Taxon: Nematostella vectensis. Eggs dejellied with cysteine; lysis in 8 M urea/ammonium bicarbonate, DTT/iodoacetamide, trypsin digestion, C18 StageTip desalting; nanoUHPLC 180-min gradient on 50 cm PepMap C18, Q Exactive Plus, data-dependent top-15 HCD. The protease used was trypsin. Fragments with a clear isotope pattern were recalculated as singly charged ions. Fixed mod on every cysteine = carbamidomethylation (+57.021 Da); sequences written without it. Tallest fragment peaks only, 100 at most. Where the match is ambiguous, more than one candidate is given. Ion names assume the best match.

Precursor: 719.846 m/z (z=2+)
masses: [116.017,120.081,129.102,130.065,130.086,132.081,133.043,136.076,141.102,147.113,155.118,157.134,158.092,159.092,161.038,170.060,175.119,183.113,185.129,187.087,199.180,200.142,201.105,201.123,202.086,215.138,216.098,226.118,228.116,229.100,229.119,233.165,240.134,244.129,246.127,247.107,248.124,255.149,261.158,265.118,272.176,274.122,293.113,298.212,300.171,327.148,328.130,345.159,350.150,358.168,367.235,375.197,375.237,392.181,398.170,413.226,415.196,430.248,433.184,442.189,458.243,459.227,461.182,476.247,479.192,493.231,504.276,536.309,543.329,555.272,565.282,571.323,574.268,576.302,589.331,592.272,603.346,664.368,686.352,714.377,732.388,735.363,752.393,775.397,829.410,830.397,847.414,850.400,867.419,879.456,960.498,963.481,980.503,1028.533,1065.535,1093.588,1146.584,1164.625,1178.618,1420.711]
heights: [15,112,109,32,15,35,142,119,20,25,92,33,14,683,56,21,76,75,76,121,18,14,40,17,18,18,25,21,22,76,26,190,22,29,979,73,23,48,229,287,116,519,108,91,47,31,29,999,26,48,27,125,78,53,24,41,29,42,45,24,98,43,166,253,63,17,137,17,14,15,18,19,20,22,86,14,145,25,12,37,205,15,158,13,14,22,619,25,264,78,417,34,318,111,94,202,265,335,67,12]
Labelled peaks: y1 +R (175.119) | y3 +SL (375.237) | y4 +E (504.276) | y5 +V (603.346) | y6 +E (732.388) | y7 +D (847.414) | y8 +L (960.498) | y9 +W (1146.584) | b2 +EY (293.113) | b3 +W (479.192) | b4 +L (592.272) | y1-17 (158.092) | y6-18 (714.377) | y7-18 (829.410) | y9-17^2 (565.282) | b3-18 (461.182) | b4-18 (574.268) | a2 (265.118) | internal-WLD (415.196) | immonium Y (136.076) | immonium W (159.092)
Best candidate: EYWLDEVESLR
Confidence: 0.99
Runners-up: none found
Mods: none; Chemical formula: C65H95N15O22; Order not shown by the fragments: E1-Y2, S9-L10